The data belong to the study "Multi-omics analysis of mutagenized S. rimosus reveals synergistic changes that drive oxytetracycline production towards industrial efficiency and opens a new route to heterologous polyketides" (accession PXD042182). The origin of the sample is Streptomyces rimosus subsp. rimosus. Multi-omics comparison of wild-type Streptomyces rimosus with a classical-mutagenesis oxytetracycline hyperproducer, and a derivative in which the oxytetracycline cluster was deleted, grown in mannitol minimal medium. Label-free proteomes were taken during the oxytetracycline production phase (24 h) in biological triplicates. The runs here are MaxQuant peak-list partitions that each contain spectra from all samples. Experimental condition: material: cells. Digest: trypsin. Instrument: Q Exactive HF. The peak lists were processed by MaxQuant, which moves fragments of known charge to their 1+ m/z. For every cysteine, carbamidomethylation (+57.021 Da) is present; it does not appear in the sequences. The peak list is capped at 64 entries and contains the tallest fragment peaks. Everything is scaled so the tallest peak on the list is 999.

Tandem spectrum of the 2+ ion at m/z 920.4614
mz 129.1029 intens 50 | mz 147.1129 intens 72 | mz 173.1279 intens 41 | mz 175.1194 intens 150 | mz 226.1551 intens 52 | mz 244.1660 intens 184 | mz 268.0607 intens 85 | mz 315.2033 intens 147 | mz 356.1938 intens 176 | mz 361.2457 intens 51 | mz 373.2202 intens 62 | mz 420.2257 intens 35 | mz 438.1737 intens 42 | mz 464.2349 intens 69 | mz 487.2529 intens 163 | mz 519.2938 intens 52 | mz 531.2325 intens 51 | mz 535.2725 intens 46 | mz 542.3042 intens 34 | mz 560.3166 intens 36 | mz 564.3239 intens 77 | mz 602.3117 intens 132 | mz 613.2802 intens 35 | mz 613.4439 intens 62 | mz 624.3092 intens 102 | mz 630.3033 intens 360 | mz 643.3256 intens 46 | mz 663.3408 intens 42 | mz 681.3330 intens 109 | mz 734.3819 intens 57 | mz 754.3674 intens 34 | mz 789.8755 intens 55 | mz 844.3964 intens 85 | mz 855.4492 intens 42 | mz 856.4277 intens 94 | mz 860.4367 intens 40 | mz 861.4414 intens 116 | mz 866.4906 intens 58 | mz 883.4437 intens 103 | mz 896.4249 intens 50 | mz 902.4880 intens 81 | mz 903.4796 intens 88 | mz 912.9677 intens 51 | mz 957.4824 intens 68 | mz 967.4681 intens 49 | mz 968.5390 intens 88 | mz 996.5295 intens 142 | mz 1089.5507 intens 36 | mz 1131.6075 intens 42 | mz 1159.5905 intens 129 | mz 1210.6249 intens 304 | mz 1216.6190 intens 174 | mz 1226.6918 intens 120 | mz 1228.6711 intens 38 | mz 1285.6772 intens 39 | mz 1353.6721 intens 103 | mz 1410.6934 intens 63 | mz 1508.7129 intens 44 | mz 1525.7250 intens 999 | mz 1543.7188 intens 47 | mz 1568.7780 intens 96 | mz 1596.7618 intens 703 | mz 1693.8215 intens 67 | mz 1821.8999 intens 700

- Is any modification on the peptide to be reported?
  None to report.

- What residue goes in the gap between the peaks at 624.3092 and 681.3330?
  Difference 57.0238, in line with glycine (G) (residue mass 57.0215).

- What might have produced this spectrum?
  #1 RENMVPGVIYGHGDAPK (prob. 99%)

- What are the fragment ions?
  y(1)-H2O+: 129.1029
y(1)+: 147.1129
y(2)-H2O+: 226.1551
y(2)+: 244.1660
y(3)+: 315.2033
y(5)+: 487.2529
b(4)+: 531.2325
a(5)+: 602.3117
b(5)-NH3+: 613.2802
y(6)+: 624.3092
b(5)+: 630.3033
y(7)+: 681.3330
b(14)-H2O++: 754.3674
b(15)-H2O++: 789.8755
y(8)+: 844.3964
a(8)+: 855.4492
b(8)+: 883.4437
y(9)+: 957.4824
a(9)+: 968.5390
b(9)+: 996.5295
a(10)+: 1131.6075
b(10)+: 1159.5905
y(12)+: 1210.6249
b(11)+: 1216.6190
b(12)+: 1353.6721
b(13)+: 1410.6934
b(14)-NH3+: 1508.7129
b(14)+: 1525.7250
b(15)+: 1596.7618
b(16)+: 1693.8215

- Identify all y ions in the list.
  y1, y2, y3, y5, y6, y7, y8, y9 and y12.